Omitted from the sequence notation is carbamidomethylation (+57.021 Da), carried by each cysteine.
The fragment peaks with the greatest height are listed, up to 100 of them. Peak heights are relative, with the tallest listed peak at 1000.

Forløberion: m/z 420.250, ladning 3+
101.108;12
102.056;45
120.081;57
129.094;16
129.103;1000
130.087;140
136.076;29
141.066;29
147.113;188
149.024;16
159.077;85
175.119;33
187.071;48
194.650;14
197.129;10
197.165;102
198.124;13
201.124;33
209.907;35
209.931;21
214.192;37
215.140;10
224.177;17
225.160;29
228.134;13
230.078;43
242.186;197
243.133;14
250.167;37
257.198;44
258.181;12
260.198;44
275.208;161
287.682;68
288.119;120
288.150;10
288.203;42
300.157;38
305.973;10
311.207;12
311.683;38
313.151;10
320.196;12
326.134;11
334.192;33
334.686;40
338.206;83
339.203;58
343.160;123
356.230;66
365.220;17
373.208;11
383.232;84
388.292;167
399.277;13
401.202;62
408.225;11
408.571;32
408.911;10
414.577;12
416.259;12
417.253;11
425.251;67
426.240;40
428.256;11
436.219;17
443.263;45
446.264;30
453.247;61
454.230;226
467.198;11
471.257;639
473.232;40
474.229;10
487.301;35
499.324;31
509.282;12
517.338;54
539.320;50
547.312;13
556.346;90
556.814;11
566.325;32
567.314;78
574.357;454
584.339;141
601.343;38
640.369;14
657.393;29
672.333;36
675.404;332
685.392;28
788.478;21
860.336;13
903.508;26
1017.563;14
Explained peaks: 147.11 = y1, 275.21 = y2, 388.29 = y3, 194.65 = y3(2+), 517.34 = y4, 574.36 = y5, 287.68 = y5(2+), 675.40 = y6, 338.21 = y6(2+), 903.51 = y8, 1017.56 = y9, 509.28 = y9(2+), 242.19 = b2, 356.23 = b3, 471.26 = b4, 584.34 = b5, 685.39 = b6, 556.81 = b10(2+), 129.10 = y1-18, 130.09 = y1-17, 257.20 = y2-18, 258.18 = y2-17, 499.32 = y4-18, 250.17 = y4-18(2+), 556.35 = y5-18, 657.39 = y6-18, 224.18 = b2-18, 225.16 = b2-17, 339.20 = b3-17, 453.25 = b4-18, 454.23 = b4-17, 566.33 = b5-18, 567.31 = b5-17, 334.19 = b6-18(2+), 334.69 = b6-17(2+), 101.11 = a1, 214.19 = a2, 443.26 = a4, 414.58 = prec-17(3+), 141.07 = internal TG-18, 159.08 = internal TG, 187.07 = internal GE, 197.13 = internal LT-18, 215.14 = internal LT, 228.13 = internal IN, 230.08 = internal ND, 243.13 = internal EL, 288.12 = internal TGE, 300.16 = internal GEL, 343.16 = internal IND, 401.20 = internal LTGE, 102.06 = immonium E
Matches:
#1 KINDLTGELKK (firm)
Modified residues: none
Calculated mass: 1257.7293 Da
Explained intensity: 82%
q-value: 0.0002
From protein: Aminotransferase (CD630_25150, Q182K1)
Residues: 349-359
Neutral mass: 1257.728 Da
Residues whose order the peaks leave open: K1-I2

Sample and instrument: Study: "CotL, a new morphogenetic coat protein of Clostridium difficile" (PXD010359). The sample is from Clostridioides difficile 630. Conditions of this sample: strain: 630; material: spores; extract: total spore proteins, urea 8 M. Digested with trypsin. Peptides were fragmented with HCD and the spectra were recorded on Q Exactive HF.